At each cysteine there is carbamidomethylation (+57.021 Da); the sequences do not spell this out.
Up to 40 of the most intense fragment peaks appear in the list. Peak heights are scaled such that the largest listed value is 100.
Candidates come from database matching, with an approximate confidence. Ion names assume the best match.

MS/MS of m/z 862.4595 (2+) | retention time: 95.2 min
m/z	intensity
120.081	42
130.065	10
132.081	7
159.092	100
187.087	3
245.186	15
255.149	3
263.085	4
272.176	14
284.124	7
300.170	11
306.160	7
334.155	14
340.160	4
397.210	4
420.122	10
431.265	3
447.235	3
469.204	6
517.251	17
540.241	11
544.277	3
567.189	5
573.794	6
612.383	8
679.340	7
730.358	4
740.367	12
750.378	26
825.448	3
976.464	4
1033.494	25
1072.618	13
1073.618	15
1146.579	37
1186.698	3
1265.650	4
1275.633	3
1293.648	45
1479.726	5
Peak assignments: 120.081 -> F immonium, 159.092 -> W immonium, 245.186 -> y2, 272.176 -> internal-WL-CO, 284.124 -> internal-PEG, 300.170 -> internal-WL, 306.160 -> internal-FW-CO, 334.155 -> internal-FW, 340.160 -> internal-PGGQ, 397.210 -> internal-LPEG, 431.265 -> y3, 447.235 -> internal-LFW, 469.204 -> internal-PGGQE, 540.241 -> b6, 544.277 -> internal-PEGLF, 730.358 -> internal-PEGLFW, 750.378 -> b8, 976.464 -> b10, 1033.494 -> b11, 1146.579 -> b12, 1265.650 -> a13, 1275.633 -> b13-H2O, 1293.648 -> b13, 1479.726 -> b14
Ranked matches: {"APGGQEPLPEGLFWLL": "90%"}
Modified residues: none
Precursor error: +3.7 ppm
Cleavages seen: 7 of 15
Organism: Psylliodes chrysocephalus
Observed mass: 1722.904 Da
Order taken from the database: A1-E6, P7-L8, P9-E10

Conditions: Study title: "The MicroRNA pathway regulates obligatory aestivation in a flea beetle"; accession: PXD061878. Species sampled: Psylliodes chrysocephalus. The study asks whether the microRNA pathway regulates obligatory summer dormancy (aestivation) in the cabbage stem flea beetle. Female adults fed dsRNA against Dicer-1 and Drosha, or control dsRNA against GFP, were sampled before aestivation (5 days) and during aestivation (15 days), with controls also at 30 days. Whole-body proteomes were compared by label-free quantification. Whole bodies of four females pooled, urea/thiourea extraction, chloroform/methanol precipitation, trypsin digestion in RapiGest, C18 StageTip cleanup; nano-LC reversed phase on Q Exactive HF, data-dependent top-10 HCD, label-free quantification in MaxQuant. Recorded for this sample: material: whole body, adult females (pool of 4). Protease: trypsin. Frag. method: HCD.